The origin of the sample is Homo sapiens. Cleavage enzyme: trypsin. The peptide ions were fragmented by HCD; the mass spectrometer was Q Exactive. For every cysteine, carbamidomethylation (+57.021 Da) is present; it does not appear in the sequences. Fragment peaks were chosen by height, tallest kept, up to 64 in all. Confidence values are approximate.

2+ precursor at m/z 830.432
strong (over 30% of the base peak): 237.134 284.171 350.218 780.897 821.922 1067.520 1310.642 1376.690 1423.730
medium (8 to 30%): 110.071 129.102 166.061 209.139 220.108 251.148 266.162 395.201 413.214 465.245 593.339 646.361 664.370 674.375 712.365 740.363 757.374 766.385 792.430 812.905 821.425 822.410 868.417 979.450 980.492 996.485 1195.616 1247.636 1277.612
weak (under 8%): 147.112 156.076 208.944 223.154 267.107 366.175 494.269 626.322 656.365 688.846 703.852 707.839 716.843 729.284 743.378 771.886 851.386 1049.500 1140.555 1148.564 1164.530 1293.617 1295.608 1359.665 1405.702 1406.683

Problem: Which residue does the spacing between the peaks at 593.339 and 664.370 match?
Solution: The observed gap, 71.031, agrees with the residue mass of alanine (A), 71.037.

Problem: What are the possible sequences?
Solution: VHLDKAQQNNVEHK, firm, 99%

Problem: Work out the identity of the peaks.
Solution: 110.071 -> immonium H, 129.102 -> y_1-H2O, 147.112 -> y_1, 209.139 -> a_2, 223.154 -> internal-HL-CO, 237.134 -> b_2, 251.148 -> internal-HL, 266.162 -> y_2-H2O, 267.107 -> internal-EH, 284.171 -> y_2, 350.218 -> b_3, 366.175 -> internal-HLD, 395.201 -> y_3-H2O, 413.214 -> y_3, 465.245 -> b_4, 494.269 -> y_4-H2O, 593.339 -> b_5, 626.322 -> y_5, 646.361 -> b_6-H2O, 664.370 -> b_6, 688.846 -> b_12^2, 703.852 -> y_12-NH3^2, 712.365 -> y_12^2, 740.363 -> y_6, 757.374 -> b_13^2, 771.886 -> y_13-H2O^2, 780.897 -> y_13^2, 792.430 -> b_7, 821.425 -> precursor-H2O^2, 821.922 -> precursor-NH3^2, 851.386 -> y_7-NH3, 868.417 -> y_7, 979.450 -> y_8-NH3, 996.485 -> y_8, 1049.500 -> y_9-H2O, 1067.520 -> y_9, 1148.564 -> b_10, 1195.616 -> y_10, 1247.636 -> b_11, 1293.617 -> y_11-NH3, 1310.642 -> y_11, 1359.665 -> b_12-NH3, 1376.690 -> b_12, 1405.702 -> y_12-H2O, 1406.683 -> y_12-NH3, 1423.730 -> y_12

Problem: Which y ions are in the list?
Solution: y1, y2, y3, y5, y6, y7, y8, y9, y10, y11, y12 and y13.